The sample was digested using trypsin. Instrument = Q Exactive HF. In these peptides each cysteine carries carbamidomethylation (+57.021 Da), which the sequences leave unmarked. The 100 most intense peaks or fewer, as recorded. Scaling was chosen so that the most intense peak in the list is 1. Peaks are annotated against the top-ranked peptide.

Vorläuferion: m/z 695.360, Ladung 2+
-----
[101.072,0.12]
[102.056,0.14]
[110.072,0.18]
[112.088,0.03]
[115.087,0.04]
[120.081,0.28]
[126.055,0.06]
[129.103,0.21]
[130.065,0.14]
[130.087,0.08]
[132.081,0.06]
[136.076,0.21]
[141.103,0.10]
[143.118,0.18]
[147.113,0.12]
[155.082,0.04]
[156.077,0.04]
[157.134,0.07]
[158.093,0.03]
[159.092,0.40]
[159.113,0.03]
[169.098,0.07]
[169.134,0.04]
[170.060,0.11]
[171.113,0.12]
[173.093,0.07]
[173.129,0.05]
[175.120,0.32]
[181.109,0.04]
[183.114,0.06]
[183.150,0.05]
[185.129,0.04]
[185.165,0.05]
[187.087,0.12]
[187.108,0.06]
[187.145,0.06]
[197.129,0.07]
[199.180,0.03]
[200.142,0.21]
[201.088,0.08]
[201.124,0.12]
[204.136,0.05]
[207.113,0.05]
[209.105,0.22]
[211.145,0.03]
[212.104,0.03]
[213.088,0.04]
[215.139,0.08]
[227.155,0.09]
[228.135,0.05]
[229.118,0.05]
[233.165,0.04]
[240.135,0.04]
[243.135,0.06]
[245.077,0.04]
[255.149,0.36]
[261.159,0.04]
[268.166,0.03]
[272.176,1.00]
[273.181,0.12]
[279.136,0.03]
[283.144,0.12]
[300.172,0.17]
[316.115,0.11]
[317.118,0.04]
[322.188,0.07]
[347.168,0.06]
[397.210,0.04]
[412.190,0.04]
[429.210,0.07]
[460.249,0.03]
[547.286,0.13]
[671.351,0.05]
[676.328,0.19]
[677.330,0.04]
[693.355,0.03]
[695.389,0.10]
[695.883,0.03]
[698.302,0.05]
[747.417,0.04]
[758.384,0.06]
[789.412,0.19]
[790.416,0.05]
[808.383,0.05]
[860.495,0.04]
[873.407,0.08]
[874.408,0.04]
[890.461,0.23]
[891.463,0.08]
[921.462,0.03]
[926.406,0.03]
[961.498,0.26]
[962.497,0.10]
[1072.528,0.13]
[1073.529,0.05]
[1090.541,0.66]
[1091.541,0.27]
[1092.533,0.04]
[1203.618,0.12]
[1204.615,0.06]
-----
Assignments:
- 175.120: y1
- 347.168: y3
- 460.249: y4
- 547.286: y5
- 676.328: y6
- 789.412: y7
- 890.461: y8
- 961.498: y9
- 1090.541: y10
- 1203.618: y11
- 300.172: b2
- 158.093: y1-NH3
- 1072.528: y10-H2O
- 272.176: a2
- 102.056: imm. E
- 112.088: imm. R-NH3
- 159.092: imm. W
- 273.181: a2 13C
- 677.330: y6 13C
- 790.416: y7 13C
- 891.463: y8 13C
- 962.497: y9 13C
- 1073.529: y10-H2O 13C
- 1091.541: y10 13C
- 1204.615: y11 13C
Peptide: WIEATIESLGDR - 99%
Backbone bonds with an ion: 10 of 11; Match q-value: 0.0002; Neutral mass: 1388.705 Da